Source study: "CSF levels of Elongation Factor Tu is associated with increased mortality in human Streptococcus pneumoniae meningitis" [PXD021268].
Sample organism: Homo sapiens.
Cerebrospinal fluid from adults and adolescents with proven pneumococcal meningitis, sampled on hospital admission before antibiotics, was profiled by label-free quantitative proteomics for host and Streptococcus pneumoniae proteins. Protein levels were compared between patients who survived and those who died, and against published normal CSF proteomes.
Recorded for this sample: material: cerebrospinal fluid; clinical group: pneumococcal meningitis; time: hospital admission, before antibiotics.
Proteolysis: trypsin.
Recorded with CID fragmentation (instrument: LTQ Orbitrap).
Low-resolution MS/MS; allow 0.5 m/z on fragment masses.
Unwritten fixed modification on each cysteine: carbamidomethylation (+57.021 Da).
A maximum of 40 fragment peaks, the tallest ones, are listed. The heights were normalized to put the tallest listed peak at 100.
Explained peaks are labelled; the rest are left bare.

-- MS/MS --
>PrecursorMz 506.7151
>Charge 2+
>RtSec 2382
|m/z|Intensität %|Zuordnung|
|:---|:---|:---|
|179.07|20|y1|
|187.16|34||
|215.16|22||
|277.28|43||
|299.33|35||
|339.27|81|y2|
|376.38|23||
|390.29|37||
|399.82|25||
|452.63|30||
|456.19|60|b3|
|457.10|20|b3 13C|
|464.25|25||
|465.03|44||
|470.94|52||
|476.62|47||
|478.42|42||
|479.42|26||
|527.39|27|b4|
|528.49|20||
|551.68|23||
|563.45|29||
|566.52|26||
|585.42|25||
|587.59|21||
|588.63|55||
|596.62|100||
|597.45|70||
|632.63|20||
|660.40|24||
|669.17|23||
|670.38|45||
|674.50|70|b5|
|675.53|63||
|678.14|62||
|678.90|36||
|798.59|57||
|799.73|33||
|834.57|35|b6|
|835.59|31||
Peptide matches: {"RLWAFCC": "60%", "other": "40%"}